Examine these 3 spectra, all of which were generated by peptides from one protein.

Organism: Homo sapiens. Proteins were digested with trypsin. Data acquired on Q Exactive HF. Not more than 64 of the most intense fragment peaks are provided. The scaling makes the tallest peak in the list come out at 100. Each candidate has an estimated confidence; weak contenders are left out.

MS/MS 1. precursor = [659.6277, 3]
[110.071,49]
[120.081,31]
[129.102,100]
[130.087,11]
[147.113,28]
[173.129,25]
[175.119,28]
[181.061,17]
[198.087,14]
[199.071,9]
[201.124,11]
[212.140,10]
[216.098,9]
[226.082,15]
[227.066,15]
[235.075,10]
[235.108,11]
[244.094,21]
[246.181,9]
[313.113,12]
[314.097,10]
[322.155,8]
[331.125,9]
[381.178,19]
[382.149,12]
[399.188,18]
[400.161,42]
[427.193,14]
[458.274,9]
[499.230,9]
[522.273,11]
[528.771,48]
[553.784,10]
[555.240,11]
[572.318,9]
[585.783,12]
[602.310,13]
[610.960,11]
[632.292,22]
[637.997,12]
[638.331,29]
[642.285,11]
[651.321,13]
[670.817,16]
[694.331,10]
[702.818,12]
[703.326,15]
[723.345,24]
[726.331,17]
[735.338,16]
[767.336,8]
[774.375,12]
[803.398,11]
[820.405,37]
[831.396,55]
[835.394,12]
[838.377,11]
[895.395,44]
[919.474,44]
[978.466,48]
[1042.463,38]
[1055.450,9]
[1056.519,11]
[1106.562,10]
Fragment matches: 175.119 y1; 322.155 y2; 522.273 y4; 723.345 y6; 838.377 y7; 895.395 y8; 1042.463 y9; 585.783 y10++; 702.818 y12++; 767.336 y13++; 244.094 b2; 331.125 b3; 458.274 y4-CH4SO; 572.318 y5-CH4SO; 774.375 y7-CH4SO; 831.396 y8-CH4SO; 978.466 y9-CH4SO; 1106.562 y10-CH4SO; 553.784 y10-CH4SO++; 670.817 y12-CH4SO++; 735.338 y13-CH4SO++; 226.082 b2-H2O; 227.066 b2-NH3; 313.113 b3-H2O; 314.097 b3-NH3; 555.240 b5-H2O; 216.098 a2; 120.081 immonium F; 703.326 y12++ iso1
Match: QDSLESM[Oxidation]KFGDSNTVM[Oxidation]R (very high)

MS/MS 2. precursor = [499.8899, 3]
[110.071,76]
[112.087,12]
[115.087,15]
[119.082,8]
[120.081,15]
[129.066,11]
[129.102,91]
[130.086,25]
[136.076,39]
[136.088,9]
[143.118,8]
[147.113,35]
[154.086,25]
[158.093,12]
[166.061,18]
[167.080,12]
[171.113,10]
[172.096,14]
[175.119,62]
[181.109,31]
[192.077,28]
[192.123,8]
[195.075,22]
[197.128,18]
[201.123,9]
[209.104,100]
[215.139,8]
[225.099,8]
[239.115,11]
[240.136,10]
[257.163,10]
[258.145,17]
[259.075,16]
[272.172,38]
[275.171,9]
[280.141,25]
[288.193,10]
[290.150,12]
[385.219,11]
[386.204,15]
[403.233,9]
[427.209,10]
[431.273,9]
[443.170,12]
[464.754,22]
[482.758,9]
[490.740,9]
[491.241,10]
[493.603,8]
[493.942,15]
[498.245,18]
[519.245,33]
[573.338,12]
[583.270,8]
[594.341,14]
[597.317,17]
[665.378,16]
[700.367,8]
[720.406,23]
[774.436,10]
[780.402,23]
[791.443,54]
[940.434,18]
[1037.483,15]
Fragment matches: 175.119 y1; 431.273 y3; 594.341 y4; 665.378 y5; 780.402 y6; 940.434 y7; 1037.483 y8; 519.245 y8++; 583.270 y9++; 158.093 y1-NH3; 259.075 b2-NH3; 443.170 b4-H2O; 112.087 immonium R-NH3; 136.076 immonium Y
Match: QM[Oxidation]GQPC[Carbamidomethyl]DAYQKR (very high)

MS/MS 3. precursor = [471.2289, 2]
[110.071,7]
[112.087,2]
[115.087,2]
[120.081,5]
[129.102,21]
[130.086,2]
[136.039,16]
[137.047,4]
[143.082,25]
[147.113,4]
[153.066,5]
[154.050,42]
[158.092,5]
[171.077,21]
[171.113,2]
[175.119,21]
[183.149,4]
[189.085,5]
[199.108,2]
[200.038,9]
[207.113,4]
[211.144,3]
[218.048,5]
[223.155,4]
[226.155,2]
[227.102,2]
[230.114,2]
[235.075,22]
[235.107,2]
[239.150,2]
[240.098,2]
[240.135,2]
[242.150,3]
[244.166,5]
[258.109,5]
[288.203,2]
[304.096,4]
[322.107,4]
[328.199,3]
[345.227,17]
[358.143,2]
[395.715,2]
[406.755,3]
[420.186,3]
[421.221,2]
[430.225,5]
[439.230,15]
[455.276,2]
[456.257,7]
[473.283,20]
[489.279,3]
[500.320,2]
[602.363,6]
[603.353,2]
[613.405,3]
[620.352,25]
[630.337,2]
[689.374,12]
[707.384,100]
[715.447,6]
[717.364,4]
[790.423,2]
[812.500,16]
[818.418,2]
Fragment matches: 175.119 y1; 288.203 y2; 345.227 y3; 473.283 y4; 620.352 y5; 707.384 y6; 235.075 b2; 322.107 b3; 158.092 y1-NH3; 328.199 y3-NH3; 455.276 y4-H2O; 456.257 y4-NH3; 689.374 y6-H2O; 790.423 y7-CH4SO; 171.077 b2-CH4SO; 258.109 b3-CH4SO; 304.096 b3-H2O; 439.230 precursor-CH4SO++; 171.113 internal GI; 207.113 internal SF-CO; 235.107 internal SF; 420.186 internal SFQG; 112.087 immonium R-NH3; 120.081 immonium F
Match: SM[Oxidation]SFQGIR (very high)

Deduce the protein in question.
Desmoplakin (DSP, P15924).